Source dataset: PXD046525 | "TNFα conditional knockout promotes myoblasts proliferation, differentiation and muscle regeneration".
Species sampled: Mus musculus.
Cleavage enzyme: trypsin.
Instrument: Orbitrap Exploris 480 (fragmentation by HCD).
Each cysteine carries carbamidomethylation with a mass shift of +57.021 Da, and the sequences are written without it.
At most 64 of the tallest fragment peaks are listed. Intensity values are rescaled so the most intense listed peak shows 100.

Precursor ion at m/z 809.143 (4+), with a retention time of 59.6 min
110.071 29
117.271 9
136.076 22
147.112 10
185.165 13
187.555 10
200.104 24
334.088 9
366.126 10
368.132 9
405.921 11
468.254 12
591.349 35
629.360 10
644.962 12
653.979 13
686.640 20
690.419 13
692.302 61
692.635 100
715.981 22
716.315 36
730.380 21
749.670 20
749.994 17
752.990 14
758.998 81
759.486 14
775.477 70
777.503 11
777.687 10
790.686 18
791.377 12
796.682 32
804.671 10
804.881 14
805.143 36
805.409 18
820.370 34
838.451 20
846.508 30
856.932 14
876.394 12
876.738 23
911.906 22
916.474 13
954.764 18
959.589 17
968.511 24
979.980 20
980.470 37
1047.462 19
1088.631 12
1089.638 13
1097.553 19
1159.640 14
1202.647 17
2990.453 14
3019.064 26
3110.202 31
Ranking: {"QFRDEELEHHDTGLDHDAELAPAYALLK": "90%"}
Modifications: none; Elemental formula: C142H213N39O48; Calculated monoisotopic mass: 3232.5425 Da; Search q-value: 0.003; Protein match: NADPH-dependent 3-demethoxyubiquinone 3-hydroxylase, mitochondrial (Coq7, P97478); Observed mass: 3232.543 Da; Stretches of unproven order: Q1-E8, H9-D15, H16-D17, P22-A23, Y24-L27
Fragment matches:
ion	m/z
imm. H	110.071
imm. Y	136.076
y1	147.112
b17+++	692.302
b17+++ M+1	692.635
b18+++	715.981
b18+++ M+1	716.315
b19+++	758.998
y7	775.477
b20+++	796.682
p-NH3++++	804.881
b21+++	820.370
y8	846.508
b23+++	876.394
b15++	911.906
y9	959.589
b8	1047.462
y10	1088.631
y10 M+1	1089.638